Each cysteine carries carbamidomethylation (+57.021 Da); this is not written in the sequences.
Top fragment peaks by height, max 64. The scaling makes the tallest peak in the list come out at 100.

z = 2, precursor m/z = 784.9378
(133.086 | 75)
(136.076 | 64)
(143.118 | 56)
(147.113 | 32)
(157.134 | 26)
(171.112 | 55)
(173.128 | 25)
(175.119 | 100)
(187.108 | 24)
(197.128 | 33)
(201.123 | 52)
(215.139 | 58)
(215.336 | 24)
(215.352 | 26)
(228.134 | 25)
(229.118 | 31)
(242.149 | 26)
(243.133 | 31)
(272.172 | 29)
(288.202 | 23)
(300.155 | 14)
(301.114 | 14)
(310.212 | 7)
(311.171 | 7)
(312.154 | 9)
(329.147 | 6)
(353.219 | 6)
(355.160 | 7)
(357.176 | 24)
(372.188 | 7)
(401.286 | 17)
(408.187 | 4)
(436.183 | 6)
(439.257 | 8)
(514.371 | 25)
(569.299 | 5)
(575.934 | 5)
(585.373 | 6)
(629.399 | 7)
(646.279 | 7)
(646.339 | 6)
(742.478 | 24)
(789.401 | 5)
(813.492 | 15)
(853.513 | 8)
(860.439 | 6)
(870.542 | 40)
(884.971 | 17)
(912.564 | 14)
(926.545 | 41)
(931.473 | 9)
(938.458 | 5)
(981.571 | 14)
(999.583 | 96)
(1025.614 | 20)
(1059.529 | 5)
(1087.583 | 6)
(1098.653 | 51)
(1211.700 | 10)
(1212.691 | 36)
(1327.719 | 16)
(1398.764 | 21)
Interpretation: AVAN(deam)NVEQLDLILR (99%)
Modified residues: deamidation on N4
Calculated monoisotopic mass: 1567.8570 Da
Mass error: +2.6 ppm
Matched intensity: 50%
Cleavages seen: 12 of 13
Neutral mass: 1567.861 Da
Residues whose order the peaks leave open: A1-V2
Fragment annotation:
y1	175.119
y2	288.202
y3	401.286
y4	514.371
y5	629.399
y6	742.478
y7	870.542
y8	999.583
y9	1098.653
y10	1212.691
y11	1327.719
y12	1398.764
b2	171.112
b3	242.149
b4	357.176
y7-NH3	853.513
y8-H2O	981.571
a2	143.118
int VE-CO	201.123
int VE	229.118
int AN(deam)N	301.114
int N(deam)NV	329.147

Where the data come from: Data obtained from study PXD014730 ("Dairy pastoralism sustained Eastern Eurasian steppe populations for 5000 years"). Conditions of this sample: organism: Homo sapiens (ancient); material: dental calculus; extract: demineralized, SP3 protein extraction. Digestion protease: trypsin. What were the spectra measured on? Q Exactive.